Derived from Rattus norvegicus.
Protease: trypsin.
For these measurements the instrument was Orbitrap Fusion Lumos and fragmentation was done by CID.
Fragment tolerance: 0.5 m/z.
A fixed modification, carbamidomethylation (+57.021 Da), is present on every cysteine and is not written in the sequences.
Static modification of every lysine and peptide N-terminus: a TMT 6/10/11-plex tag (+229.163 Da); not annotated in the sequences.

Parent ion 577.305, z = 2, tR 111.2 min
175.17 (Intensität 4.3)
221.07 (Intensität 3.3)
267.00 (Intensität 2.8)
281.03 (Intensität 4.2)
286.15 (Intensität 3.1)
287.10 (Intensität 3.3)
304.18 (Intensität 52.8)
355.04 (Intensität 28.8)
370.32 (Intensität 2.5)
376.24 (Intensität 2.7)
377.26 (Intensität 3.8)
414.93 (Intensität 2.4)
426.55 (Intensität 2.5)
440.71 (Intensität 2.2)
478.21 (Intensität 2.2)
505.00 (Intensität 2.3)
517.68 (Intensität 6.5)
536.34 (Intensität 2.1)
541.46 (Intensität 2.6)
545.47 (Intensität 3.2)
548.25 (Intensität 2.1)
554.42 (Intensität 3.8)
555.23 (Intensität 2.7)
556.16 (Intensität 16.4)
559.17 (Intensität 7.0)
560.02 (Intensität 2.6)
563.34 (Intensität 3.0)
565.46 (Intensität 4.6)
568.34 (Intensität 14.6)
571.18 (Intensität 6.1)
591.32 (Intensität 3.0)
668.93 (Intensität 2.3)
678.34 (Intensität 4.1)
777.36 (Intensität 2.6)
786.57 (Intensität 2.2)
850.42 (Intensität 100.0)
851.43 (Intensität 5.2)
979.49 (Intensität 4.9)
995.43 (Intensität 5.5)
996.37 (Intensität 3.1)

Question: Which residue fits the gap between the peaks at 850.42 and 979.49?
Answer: The difference is 129.07, which corresponds to glutamate (E), residue mass 129.04.

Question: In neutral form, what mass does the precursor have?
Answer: The neutral mass is 1152.595 Da, from (m/z − 1.00728) × 2.

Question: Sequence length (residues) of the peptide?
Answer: 8 residues long.

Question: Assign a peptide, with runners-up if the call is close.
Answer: {"FTISGDER": "very high, 99%"}

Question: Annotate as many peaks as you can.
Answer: y1 = 175.17 | y2-H2O = 286.15 | y2-NH3 = 287.10 | y2 = 304.18 | b1 = 377.26 | b2 = 478.21 | precursor-H2O++ = 568.34 | b3 = 591.32 | b4 = 678.34 | y7 = 777.36 | b6 = 850.42 | b6 isotope = 851.43 | b7 = 979.49

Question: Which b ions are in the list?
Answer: b1, b2, b3, b4, b6 and b7.

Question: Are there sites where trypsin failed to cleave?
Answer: No.